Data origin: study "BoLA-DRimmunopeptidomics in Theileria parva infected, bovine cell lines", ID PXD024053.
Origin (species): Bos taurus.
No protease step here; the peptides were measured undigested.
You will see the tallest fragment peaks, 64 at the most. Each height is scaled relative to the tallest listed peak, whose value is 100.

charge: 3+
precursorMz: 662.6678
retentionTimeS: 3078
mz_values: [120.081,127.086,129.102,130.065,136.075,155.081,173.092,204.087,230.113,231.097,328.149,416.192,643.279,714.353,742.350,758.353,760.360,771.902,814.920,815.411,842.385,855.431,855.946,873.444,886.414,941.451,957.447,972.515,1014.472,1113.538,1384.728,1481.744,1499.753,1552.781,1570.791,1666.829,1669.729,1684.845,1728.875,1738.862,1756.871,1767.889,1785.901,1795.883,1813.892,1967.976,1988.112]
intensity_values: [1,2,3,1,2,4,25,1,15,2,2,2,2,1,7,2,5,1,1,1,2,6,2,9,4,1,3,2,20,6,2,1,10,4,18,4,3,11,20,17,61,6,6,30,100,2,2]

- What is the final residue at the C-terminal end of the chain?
  G, that is, glycine.

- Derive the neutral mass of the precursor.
  In daltons, 1984.982, from (m/z − 1.00728) × 3.

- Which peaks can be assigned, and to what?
  y2 173.092 | y3 230.113 | y4 416.192 | y7 758.353 | y8 886.414 | y9 957.447 | y10 1014.472 | y11 1113.538 | b6 760.360 | b7 873.444 | b8 972.515 | b12 1384.728 | b13 1499.753 | b14 1570.791 | b15 1756.871 | b16 1813.892 | y2-H2O 155.081 | b5-H2O 643.279 | b6-H2O 742.350 | b7-H2O 855.431 | b13-H2O 1481.744 | b14-H2O 1552.781 | b15-H2O 1738.862 | b16-H2O 1795.883 | a15 1728.875 | a16 1785.901 | immonium Y 136.075

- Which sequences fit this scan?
  EPDRYVIVGAQRDAWGPG
P(correct): 99%
Close rivals: -

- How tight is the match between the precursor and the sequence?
  A theoretical m/z of 662.6658 puts the error at +3.0 ppm.

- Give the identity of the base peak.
  At m/z 1813.892 the ion is b16, which denotes the first 16 residues (EPDRYVIVGAQRDAWG), charge 1+.